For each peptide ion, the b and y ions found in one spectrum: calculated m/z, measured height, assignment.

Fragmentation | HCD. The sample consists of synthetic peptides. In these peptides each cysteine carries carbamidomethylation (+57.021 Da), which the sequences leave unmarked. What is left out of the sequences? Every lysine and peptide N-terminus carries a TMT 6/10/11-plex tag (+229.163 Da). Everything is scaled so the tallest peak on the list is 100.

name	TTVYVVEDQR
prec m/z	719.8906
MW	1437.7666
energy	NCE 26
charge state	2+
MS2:
(175.119 6) (y1)
(303.178 100) (y2)
(331.218 6) (b1)
(418.204 7) (y3)
(432.266 6) (b2)
(531.334 11) (b3)
(547.247 1) (y4)
(646.315 3) (y5)
(694.397 8) (b4)
(745.384 2) (y6)
(793.466 12) (b5)
(892.534 9) (b6)
(908.447 6) (y7)
(1021.577 8) (b7)
(1108.563 6) (y9)
(1136.604 59) (b8)
(1264.662 2) (b9)

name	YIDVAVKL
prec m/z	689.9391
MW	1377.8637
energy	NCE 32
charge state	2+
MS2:
(393.234 58) (b1)
(489.360 31) (y2)
(506.318 31) (b2)
(588.428 20) (y3)
(621.345 100) (b3)
(624.392 71) (b7++)
(659.465 36) (y4)
(720.413 28) (b4)
(758.534 71) (y5)
(791.450 25) (b5)
(873.561 32) (y6)
(890.518 24) (b6)
(986.645 33) (y7)

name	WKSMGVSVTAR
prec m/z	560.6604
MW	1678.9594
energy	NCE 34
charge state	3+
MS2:
(175.119 91) (y1)
(246.156 5) (y2)
(347.204 5) (y3)
(387.257 29) (b2++)
(416.250 14) (b1)
(430.773 28) (b3++)
(446.272 5) (y4)
(496.294 29) (b4++)
(524.804 32) (b5++)
(533.304 20) (y5)
(574.339 55) (b6++)
(617.855 100) (b7++)
(632.373 6) (y6)
(632.866 44) (y10++)
(667.389 60) (b8++)
(689.394 36) (y7)
(717.913 60) (b9++)
(753.431 44) (b10++)
(820.435 10) (y8)
(907.467 22) (y9)

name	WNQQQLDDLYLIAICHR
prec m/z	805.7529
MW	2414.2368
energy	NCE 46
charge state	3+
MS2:
(175.119 95) (y1)
(312.178 24) (y2)
(328.668 2) (y5++)
(416.250 66) (b1)
(472.209 34) (y3)
(530.292 100) (b2)
(585.293 25) (y4)
(637.340 7) (y10++)
(656.330 64) (y5)
(658.351 88) (b3)
(769.414 52) (y6)
(786.410 73) (b4)
(882.498 33) (y7)
(914.468 56) (b5)
(1027.552 6) (b6)
(1045.561 17) (y8)
(1142.579 8) (b7)
(1158.645 6) (y9)
(1257.606 40) (b8)
(1370.690 4) (b9)
(1388.699 4) (y11)

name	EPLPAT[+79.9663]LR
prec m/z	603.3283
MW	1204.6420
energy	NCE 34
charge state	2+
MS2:
(175.119 50) (y1)
(288.203 62) (y2)
(359.213 100) (b1)
(456.266 6) (b2)
(569.350 53) (b3)
(637.307 2) (y5)
(666.402 2) (b4)
(737.440 7) (b5)
(847.444 3) (y7)